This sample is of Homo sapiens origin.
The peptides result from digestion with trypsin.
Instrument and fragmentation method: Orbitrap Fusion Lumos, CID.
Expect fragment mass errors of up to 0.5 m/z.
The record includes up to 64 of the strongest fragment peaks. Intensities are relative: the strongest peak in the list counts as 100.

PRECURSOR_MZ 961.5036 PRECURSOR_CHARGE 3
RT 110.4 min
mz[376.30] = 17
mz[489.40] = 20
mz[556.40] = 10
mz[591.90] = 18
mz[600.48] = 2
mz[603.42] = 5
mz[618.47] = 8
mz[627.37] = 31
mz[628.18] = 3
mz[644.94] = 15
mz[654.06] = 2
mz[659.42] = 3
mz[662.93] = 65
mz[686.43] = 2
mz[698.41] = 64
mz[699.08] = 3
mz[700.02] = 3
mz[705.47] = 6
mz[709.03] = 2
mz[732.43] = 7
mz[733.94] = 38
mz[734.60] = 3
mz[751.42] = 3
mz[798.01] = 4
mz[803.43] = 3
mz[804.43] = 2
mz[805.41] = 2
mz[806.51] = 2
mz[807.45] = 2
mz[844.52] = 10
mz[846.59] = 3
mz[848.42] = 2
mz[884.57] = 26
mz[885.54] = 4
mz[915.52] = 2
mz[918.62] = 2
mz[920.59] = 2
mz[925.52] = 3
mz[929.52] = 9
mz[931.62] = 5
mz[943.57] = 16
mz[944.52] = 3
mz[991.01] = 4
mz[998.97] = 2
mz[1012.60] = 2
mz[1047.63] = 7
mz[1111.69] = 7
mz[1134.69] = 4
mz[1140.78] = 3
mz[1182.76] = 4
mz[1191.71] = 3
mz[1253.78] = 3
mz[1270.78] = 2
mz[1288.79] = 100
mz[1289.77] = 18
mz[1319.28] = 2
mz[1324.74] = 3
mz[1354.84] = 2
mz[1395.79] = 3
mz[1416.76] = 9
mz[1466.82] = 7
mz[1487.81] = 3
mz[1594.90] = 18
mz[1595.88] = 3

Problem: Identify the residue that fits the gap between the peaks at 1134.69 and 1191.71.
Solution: Observed difference: 57.02. Matching residue: glycine (G). Residue mass: 57.02.

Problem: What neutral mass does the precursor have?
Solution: 2881.489 Da. Working: subtract the proton mass 1.00728 from the m/z, then multiply by 3.

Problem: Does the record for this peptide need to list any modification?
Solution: Yes, it bears a TMT 6/10/11-plex tag on the N-terminus.

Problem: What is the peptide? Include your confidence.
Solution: (tmt)-ASGPSGSAPAVAAAAAQPGSYPALSAQAAR
Conf.: 99%

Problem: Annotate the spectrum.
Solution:
| m/z | ion |
|---|---|
| 603.42 | y6 |
| 884.57 | y9 |
| 1047.63 | y10 |
| 1134.69 | y11 |
| 1191.71 | y12 |
| 1288.79 | y13 |
| 644.94 | y13 2+ |
| 1416.76 | y14 |
| 709.03 | y14 2+ |
| 1487.81 | y15 |
| 686.43 | b6 |
| 844.52 | b8 |
| 1012.60 | b10 |
| 1111.69 | b11 |
| 556.40 | b11 2+ |
| 1182.76 | b12 |
| 591.90 | b12 2+ |
| 1253.78 | b13 |
| 627.37 | b13 2+ |
| 1324.74 | b14 |
| 662.93 | b14 2+ |
| 1395.79 | b15 |
| 698.41 | b15 2+ |
| 1466.82 | b16 |
| 733.94 | b16 2+ |
| 1594.90 | b17 |
| 798.01 | b17 2+ |
| 846.59 | b18 2+ |
| 918.62 | b20 2+ |
| 1140.78 | b24 2+ |
| 1319.28 | b28 2+ |
| 1270.78 | y13-H2O |
| 806.51 | y17-H2O 2+ |
| 885.54 | y9 isotope |
| 1289.77 | y13 isotope |
| 1595.88 | b17 isotope |

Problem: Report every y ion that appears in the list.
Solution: y6, y9, y10, y11, y12, y13, y14 and y15.

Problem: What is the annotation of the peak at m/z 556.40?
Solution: Peak at m/z 556.40, assigned b11 2+: the first 11 residues (ASGPSGSAPAV), charge 2+.